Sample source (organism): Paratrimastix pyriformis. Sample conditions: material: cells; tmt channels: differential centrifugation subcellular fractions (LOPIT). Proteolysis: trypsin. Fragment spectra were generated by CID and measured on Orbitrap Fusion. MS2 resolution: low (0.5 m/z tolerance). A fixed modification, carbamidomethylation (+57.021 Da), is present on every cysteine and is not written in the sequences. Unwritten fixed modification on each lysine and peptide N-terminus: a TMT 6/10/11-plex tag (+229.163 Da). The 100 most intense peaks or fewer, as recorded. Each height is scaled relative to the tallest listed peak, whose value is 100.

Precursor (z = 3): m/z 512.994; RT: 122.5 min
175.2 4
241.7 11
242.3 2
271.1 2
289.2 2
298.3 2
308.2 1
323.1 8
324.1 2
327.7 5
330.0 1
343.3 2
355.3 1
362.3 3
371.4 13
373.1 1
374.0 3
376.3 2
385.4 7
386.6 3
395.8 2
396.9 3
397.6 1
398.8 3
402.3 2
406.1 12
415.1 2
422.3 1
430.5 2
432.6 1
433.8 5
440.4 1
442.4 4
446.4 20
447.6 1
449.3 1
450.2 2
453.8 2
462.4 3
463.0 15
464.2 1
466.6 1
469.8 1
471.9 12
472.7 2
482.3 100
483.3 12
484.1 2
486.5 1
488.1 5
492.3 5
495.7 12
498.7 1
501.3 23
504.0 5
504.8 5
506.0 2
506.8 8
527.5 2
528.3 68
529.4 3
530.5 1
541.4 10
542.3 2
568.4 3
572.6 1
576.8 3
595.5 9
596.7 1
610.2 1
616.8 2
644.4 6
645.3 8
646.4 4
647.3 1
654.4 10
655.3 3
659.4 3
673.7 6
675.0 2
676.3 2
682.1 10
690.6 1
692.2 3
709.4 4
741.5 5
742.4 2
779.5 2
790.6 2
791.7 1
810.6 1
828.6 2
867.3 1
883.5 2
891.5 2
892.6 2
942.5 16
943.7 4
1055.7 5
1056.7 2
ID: IVVISSNIPPLR (confidence 0.99)
Modified residues: only the fixed ones
Molecular formula: C68[13C]4H126N17[15N]O18
Theoretical neutral mass: 1535.9602 Da
Explained intensity: 59%
Bond coverage: 8 of 11
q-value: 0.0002
Protein: 60S ribosomal protein L30 (PAPYR_9459, A0ABQ8UCE6)
Location: 47-58
Species: Paratrimastix pyriformis
Observed mass: 1535.960 Da
Residues the ladder does not order: I1-V3, P10-L11
Assigned peaks: 175.2 y1, 241.7 y4++, 371.4 b5++, 385.4 y3, 398.8 y7++, 406.1 b6-H2O++, 463.0 b7-H2O++, 471.9 b7++, 482.3 y4, 483.3 y4 iso1, 528.3 b8++, 541.4 b3, 542.3 b3 iso1, 595.5 y5, 654.4 b4, 655.3 b4 iso1, 682.1 b11++, 709.4 y6, 741.5 b5, 742.4 b5 iso1, 828.6 b6, 942.5 b7, 943.7 b7 iso1, 1055.7 b8, 1056.7 b8 iso1